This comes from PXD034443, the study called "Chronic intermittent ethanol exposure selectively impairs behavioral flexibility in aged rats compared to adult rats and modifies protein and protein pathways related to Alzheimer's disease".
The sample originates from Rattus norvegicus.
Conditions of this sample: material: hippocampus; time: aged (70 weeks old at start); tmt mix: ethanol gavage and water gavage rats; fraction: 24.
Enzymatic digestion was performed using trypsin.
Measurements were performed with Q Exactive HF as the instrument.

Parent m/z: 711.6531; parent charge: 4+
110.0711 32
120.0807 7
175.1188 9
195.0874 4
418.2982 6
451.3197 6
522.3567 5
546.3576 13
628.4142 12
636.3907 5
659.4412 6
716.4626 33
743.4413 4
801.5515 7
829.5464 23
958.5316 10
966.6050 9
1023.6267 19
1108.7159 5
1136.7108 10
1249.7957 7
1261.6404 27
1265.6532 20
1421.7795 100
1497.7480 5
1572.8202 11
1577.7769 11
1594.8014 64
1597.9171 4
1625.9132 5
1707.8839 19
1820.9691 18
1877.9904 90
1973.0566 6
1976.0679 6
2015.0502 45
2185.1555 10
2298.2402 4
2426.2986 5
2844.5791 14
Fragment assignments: none made
Proposed sequence: no confident match